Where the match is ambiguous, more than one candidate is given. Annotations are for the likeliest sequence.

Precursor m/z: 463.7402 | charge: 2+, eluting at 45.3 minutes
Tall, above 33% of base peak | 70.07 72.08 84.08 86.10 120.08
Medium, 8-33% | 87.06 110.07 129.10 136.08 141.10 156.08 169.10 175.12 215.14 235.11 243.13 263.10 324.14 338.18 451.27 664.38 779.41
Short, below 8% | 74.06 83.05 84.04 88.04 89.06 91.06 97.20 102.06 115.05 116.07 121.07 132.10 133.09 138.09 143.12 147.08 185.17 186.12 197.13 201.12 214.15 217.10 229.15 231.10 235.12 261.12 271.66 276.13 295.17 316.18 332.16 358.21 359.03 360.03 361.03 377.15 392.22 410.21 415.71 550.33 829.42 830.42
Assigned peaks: [(120.08, "imm F"), (86.10, "imm L/I"), (72.08, "imm V"), (136.08, "imm Y"), (664.38, "y5"), (451.27, "y3"), (87.06, "imm N"), (779.41, "y6"), (175.12, "y1"), (235.11, "a2"), (263.10, "b2"), (338.18, "y2"), (550.33, "y4"), (377.15, "b3"), (88.04, "imm D")]
Candidate sequences:
1. FDNVIYR (probable, 90%)
PTMs: none
Error: +0.1 ppm
Cleavages seen: 6 of 6
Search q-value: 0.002
Precursor neutral mass: 925.466 Da
Stretches of unproven order: none

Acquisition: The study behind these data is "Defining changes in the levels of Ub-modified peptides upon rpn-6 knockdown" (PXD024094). Source species: Caenorhabditis elegans. Recorded for this sample: material: whole worms; genotype: wild type; time: day 5 of adulthood; extract: diGly (K-ε-GG) peptide enrichment; treatment: rpn-6 RNAi. The peptides come from proteins digested with trypsin. Instrument: Q Exactive HF; fragmentation: HCD.